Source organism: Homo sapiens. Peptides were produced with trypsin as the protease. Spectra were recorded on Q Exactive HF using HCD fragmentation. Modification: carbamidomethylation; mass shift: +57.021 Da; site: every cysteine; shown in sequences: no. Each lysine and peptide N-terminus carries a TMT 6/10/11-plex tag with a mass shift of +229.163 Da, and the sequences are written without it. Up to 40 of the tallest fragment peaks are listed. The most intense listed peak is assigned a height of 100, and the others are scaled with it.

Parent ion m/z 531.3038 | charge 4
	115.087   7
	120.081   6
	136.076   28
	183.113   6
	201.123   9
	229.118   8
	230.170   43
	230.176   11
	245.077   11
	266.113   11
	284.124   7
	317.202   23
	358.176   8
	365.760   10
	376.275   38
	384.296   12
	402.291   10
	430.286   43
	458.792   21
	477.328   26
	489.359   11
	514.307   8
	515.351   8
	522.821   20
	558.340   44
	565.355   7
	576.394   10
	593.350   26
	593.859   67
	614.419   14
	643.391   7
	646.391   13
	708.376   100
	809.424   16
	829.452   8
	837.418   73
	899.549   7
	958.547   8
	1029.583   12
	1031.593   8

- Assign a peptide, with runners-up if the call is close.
  SLYDEVAAQGEVVRK (prob. 0.99)

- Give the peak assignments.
  376.275 (y1), 365.760 (y4++), 458.792 (y6++), 522.821 (y7++), 558.340 (y8++), 593.859 (y9++), 643.391 (y10++), 317.202 (b1), 430.286 (b2), 593.350 (b3), 708.376 (b4), 837.418 (b5), 515.351 (y2-NH3), 614.419 (y3-NH3), 899.549 (y6-NH3), 514.307 (y7-NH3++), 402.291 (a2), 565.355 (a3), 809.424 (a5), 201.123 (internal-EV-CO), 229.118 (internal-EV), 245.077 (internal-DE), 136.076 (Imm-Y), 230.170 (whole tag)

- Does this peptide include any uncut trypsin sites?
  1 altogether: after R14.

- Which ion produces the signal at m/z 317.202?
  The signal at m/z 317.202 is annotated b1: the first residue (S), charge 1+.

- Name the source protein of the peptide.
  Bifunctional glutamate/proline--tRNA ligase (EPRS1, P07814), residues 825 to 839.

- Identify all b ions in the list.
  b1, b2, b3, b4 and b5.